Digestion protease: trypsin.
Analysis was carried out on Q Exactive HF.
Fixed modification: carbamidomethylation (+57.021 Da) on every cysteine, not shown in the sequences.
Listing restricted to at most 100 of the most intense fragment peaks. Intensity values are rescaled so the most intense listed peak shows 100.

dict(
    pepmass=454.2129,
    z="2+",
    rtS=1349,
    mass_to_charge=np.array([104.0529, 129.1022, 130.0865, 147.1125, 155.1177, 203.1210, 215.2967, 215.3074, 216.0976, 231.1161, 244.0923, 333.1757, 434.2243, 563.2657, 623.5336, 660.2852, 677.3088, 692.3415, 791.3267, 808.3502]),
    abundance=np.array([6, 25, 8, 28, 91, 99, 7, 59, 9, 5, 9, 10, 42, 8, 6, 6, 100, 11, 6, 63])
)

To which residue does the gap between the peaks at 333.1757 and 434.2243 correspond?
A gap of 101.0486 fits threonine (T), residue mass 101.0477.

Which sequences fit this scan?
VMNETGEK
Reliability: very strong, 99%

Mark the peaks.
y1+ (147.1125), y3+ (333.1757), y4+ (434.2243), y5+ (563.2657), y6+ (677.3088), y7+ (808.3502), b2+ (231.1161), y1-H2O+ (129.1022), y1-NH3+ (130.0865), y6-NH3+ (660.2852), y7-NH3+ (791.3267), a2+ (203.1210), int(NE-CO) (216.0976), int(NE) (244.0923), imm M (104.0529)

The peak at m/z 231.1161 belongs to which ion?
The peak at m/z 231.1161 belongs to b2+, i.e. the first 2 residues (VM), charge 1+.

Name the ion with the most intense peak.
Assignment for m/z 677.3088: y6+, i.e. the last 6 residues (NETGEK), charge 1+.

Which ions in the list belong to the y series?
y1, y3, y4, y5, y6 and y7.

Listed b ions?
b2.